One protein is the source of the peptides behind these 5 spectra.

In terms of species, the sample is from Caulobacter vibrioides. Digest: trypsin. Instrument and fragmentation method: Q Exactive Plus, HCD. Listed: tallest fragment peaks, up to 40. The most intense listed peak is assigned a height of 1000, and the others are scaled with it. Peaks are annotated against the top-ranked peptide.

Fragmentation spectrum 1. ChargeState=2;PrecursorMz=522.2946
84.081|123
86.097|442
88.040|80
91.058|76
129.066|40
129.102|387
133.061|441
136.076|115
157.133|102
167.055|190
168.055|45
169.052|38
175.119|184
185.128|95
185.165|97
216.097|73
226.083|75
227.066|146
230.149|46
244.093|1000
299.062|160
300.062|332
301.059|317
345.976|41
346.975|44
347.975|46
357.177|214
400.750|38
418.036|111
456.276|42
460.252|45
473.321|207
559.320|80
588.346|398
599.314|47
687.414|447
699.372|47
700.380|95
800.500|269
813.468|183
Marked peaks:
imm K-17	84.081
imm L/I	86.097
a1	88.040
y1-18	129.102
a2	216.097
b2-18	226.083
b2-17	227.066
b2	244.093
b3	357.177
y7(2+)	400.750
y4	473.321
y5	588.346
y6	687.414
y7	800.500
Leading candidate: DQLVDAVRK
How sure: near certain

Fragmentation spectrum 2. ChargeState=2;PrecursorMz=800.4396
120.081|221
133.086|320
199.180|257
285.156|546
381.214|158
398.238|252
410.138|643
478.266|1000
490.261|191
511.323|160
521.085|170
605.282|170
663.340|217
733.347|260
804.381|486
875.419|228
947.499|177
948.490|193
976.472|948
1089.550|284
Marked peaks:
a2	199.180
internal LNG	285.156
b4-17	381.214
b4	398.238
y5	490.261
b5	511.323
y6	605.282
y8	733.347
y9	804.381
y10	875.419
y11	976.472
y12	1089.550
Leading candidate: LLNGLLTAAGADSAGQK
How sure: near certain

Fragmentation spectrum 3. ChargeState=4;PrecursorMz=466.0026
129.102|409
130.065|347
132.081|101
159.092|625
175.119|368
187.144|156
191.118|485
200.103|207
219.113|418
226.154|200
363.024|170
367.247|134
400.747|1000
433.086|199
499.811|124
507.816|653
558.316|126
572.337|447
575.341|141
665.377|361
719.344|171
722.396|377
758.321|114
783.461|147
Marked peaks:
imm W	159.092
y1	175.119
a2	191.118
internal AQ	200.103
b2	219.113
internal PK	226.154
y6(2+)	400.747
y8(2+)	507.816
y4-17	558.316
y9(2+)	572.337
y4	575.341
y10(2+)	665.377
y11(2+)	722.396
y6-17	783.461
Leading candidate: FAAQNWETLPKPFRR
How sure: near certain

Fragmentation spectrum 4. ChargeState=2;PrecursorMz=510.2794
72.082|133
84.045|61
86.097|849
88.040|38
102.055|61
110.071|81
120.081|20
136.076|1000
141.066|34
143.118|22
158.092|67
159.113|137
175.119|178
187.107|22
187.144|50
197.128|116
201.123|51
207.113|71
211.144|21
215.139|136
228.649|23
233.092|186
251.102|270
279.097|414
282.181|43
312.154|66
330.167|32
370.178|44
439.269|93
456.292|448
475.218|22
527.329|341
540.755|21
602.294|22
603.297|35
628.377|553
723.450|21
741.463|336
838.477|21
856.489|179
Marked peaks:
imm L/I	86.097
imm D	88.040
imm Y	136.076
y1-17	158.092
y1	175.119
internal LT-28	187.144
internal LT-18	197.128
internal PL	211.144
internal LT	215.139
y4(2+)	228.649
a2	251.102
b2	279.097
internal APL	282.181
internal DLT-18	312.154
internal DLT	330.167
y4-17	439.269
y4	456.292
b4-18	475.218
y5	527.329
y6	628.377
y7-18	723.450
y7	741.463
y8-18	838.477
y8	856.489
Leading candidate: YDLTAPLAR
How sure: near certain

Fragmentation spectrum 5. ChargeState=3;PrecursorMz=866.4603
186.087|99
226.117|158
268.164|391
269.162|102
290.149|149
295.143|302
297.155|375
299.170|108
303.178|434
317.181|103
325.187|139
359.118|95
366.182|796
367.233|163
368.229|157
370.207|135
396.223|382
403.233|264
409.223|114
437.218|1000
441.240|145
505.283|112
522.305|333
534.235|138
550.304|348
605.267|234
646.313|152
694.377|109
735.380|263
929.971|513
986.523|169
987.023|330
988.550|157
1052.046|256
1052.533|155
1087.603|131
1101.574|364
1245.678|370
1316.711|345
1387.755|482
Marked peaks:
b3	226.117
internal PAV	268.164
a4	269.162
b4	297.155
y3	303.178
internal GGDE	359.118
internal PAVV	367.233
a5	368.229
b5	396.223
y6	646.313
y14(2+)	694.377
y19(2+)	929.971
y20(2+)	986.523
y20(2+)+i	987.023
y9	988.550
y21(2+)	1052.046
y10	1087.603
y22(2+)	1101.574
y12	1245.678
y13	1316.711
y14	1387.755
Leading candidate: GAPAVVMLGGDEIAAGTVTIKDLDAGR
How sure: near certain

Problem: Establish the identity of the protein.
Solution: Histidine--tRNA ligase (hisS, Q9A2P3).

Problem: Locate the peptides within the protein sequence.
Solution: YDLTAPLAR (92-100), FAAQNWETLPKPFRR (101-115), LLNGLLTAAGADSAGQK (181-197), GAPAVVMLGGDEIAAGTVTIKDLDAGR (432-458), DQLVDAVRK (483-491).

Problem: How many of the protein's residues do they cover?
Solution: Covered: 77 of 495 residues = 16%.